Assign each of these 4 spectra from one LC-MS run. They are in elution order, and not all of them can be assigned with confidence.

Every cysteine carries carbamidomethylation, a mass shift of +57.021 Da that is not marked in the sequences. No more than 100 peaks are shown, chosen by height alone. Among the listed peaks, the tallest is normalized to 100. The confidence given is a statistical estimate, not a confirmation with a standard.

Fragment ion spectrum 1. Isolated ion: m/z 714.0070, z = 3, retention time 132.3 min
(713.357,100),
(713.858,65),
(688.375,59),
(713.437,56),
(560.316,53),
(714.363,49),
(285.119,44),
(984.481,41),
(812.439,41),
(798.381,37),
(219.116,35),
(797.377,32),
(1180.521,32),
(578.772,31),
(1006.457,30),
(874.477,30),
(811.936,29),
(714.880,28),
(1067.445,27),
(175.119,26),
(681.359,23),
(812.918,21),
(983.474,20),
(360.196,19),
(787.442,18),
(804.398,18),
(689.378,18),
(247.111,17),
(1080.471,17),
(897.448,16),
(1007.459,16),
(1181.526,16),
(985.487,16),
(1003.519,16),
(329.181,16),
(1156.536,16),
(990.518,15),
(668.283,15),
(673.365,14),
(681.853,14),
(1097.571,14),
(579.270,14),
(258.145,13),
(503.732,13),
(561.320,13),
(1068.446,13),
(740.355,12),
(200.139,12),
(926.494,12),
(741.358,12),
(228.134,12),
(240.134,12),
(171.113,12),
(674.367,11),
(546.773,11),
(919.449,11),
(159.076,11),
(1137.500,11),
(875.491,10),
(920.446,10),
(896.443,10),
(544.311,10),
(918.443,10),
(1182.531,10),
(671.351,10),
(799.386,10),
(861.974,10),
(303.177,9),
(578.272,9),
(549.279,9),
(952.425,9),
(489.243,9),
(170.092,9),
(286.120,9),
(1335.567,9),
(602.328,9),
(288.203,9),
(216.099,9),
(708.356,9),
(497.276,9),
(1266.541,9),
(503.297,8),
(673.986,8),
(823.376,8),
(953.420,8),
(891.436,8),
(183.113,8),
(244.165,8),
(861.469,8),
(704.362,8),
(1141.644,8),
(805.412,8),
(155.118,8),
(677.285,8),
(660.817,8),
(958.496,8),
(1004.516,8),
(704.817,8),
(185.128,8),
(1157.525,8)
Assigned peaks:
mz,ion
175.119,y1
303.177,y2
503.297,y4
560.316,y5
688.375,y6
787.442,y7
874.477,y8
1003.519,y9
159.076,b2
549.279,b5
804.398,b8
891.436,b9
1006.457,b10
503.732,b10++
1137.500,b11
1266.541,b12
677.285,b13++
671.351,y6-NH3
1335.567,b13-H2O
668.283,b13-H2O++
240.134,internal GSI-H2O
258.145,internal GSI
329.181,internal SIQ
561.320,y5 isotope
689.378,y6 isotope
1004.516,y9 isotope
1007.459,b10 isotope
Interpretation: SASRFPSASDMESVQGSIQR [confident, 99%]
Elemental formula: C87H142N28O33S; Measured neutral mass: 2138.999 Da

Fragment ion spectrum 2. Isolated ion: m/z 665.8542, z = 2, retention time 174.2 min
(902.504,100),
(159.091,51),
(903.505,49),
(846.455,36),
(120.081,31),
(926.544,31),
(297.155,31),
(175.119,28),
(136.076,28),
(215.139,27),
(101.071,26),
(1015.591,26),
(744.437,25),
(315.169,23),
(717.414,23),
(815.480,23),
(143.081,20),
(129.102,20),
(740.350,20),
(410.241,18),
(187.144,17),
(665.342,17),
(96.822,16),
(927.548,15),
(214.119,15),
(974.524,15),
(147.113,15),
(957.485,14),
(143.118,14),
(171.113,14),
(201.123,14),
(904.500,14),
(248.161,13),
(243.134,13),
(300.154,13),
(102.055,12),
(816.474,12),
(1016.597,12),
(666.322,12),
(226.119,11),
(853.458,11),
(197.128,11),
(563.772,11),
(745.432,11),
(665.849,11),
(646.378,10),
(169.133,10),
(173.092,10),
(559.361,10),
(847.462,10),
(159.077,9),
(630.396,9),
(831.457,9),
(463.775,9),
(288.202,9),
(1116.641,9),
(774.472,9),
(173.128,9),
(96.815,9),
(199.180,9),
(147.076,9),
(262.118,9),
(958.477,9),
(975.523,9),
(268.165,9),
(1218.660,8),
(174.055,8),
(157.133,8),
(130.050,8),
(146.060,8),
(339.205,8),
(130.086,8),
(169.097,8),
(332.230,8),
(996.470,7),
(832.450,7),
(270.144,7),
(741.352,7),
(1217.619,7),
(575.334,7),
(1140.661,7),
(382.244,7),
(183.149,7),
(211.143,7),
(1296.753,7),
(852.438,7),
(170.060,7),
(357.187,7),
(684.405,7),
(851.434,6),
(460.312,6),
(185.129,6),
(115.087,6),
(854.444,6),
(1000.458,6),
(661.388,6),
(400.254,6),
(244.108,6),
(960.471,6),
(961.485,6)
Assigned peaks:
mz,ion
147.113,y1
248.161,y2
460.312,y4
575.334,y5
646.378,y6
717.414,y7
846.455,y8
974.524,y9
1217.619,y11
171.113,b2
357.187,b3
129.102,y1-H2O
130.086,y1-NH3
957.485,y9-NH3
143.118,a2
665.849,precursor++
101.071,imm. Q
102.055,imm. E
159.091,imm. W
847.462,y8 isotope
975.523,y9 isotope
Interpretation: LGWQEAADLVTK [confident, 99%]
Elemental formula: C60H95N15O19; Measured neutral mass: 1329.694 Da

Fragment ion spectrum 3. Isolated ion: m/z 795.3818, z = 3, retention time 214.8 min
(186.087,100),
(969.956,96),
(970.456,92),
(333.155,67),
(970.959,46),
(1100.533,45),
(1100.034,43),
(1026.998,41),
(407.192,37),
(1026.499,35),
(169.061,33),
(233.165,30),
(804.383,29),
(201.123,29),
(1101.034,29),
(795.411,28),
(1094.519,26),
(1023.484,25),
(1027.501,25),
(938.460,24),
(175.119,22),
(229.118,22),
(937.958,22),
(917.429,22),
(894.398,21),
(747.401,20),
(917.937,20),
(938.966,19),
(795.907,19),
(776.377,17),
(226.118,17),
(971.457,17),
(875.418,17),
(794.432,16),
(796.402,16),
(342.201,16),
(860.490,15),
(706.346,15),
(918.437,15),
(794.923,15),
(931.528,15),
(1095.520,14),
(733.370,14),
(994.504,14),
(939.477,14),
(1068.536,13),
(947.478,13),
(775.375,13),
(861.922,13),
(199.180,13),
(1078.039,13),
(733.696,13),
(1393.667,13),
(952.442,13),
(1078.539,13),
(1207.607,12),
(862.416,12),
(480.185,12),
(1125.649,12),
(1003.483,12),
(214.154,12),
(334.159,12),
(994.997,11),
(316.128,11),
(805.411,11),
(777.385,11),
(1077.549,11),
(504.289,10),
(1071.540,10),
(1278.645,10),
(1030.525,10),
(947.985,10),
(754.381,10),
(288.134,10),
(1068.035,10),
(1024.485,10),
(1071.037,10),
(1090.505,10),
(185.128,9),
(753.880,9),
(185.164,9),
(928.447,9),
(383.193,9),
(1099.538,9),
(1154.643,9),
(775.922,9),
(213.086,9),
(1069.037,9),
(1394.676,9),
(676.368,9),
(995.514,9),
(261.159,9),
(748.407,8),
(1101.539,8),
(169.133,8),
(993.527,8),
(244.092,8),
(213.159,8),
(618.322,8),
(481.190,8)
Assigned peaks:
mz,ion
175.119,y1
504.289,y4
706.346,y6
805.411,y7
952.442,y8
1023.484,y9
1094.519,y10
1207.607,y11
1278.645,y12
1393.667,y13
753.880,y14++
861.922,y16++
969.956,y18++
1026.499,y19++
1100.034,y20++
776.377,y21+++
186.087,b2
333.155,b3
1030.525,y10-CH4SO
937.958,y18-CH4SO++
994.504,y19-CH4SO++
1068.035,y20-CH4SO++
169.061,b2-NH3
316.128,b3-NH3
185.128,internal AL
201.123,internal IS(+27.99)-CO
229.118,internal IS(+27.99)
233.165,internal FI-CO
261.159,internal FI
334.159,b3 isotope
754.381,y14++ isotope
862.416,y16++ isotope
938.460,y18-CH4SO++ isotope
938.966,y18-CH4SO++ 2nd isotope
970.456,y18++ isotope
970.959,y18++ 2nd isotope
971.457,y18++ 3rd isotope
994.997,y19-CH4SO++ isotope
1024.485,y9 isotope
1026.998,y19++ isotope
1027.501,y19++ 2nd isotope
1068.536,y20-CH4SO++ isotope
1069.037,y20-CH4SO++ 2nd isotope
1095.520,y10 isotope
1100.533,y20++ isotope
1101.034,y20++ 2nd isotope
1101.539,y20++ 3rd isotope
1394.676,y13 isotope
Interpretation: GQFIS(+27.99)TSEIDALAAM(+15.99)VSDSNKR [possible, 50%]; GQFIST(+27.99)SEIDALAAM(+15.99)VSDSNKR [unlikely, 35%]
Positional isomers that this scan does not fully resolve.
Measured neutral mass: 2383.124 Da

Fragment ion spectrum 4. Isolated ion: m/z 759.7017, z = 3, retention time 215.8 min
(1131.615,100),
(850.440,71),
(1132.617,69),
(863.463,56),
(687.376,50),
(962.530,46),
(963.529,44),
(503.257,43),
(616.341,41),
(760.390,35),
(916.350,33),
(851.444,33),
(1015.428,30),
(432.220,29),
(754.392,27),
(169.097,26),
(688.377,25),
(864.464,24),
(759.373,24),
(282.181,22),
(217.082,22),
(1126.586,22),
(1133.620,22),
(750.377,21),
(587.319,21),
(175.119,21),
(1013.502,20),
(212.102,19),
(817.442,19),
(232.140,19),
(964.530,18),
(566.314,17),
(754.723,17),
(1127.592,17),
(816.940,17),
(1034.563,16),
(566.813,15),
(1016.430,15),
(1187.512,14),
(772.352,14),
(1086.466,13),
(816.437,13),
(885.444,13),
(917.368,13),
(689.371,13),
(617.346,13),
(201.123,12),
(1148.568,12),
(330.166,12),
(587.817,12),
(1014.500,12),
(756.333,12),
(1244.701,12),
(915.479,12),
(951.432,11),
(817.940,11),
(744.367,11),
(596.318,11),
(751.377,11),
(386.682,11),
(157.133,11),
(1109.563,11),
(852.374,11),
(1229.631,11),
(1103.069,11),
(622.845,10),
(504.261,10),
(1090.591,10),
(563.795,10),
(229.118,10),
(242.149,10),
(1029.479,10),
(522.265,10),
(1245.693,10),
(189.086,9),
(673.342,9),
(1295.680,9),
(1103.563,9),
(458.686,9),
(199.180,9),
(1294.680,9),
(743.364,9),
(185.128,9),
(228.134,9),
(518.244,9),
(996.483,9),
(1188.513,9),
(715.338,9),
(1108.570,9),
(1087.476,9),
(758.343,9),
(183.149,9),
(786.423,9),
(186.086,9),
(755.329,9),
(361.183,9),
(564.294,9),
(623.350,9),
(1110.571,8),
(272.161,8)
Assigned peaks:
mz,ion
756.333,y6
916.350,y7
458.686,y7++
1015.428,y8
1086.466,y9
1187.512,y10
522.265,b5
750.377,b7
863.463,b8
962.530,b9
1090.591,b10
596.318,b11++
951.432,y8-CH4SO
587.319,b11-H2O++
272.161,internal TAV
587.817,b11-H2O++ isotope
751.377,b7 isotope
864.464,b8 isotope
963.529,b9 isotope
964.530,b9 2nd isotope
1016.430,y8 isotope
1087.476,y9 isotope
1188.513,y10 isotope
Interpretation: N(+0.98)GVHIIDLVQTAVCM(+15.99)NNAYK [probable, 95%]
Elemental formula: C97H157N27O32S2; Measured neutral mass: 2276.083 Da

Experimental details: Experimental condition: organism: Synechococcus; treatment: uninfected. Enzyme: trypsin. The fragmentation method was HCD, and the measurements were made on Q Exactive.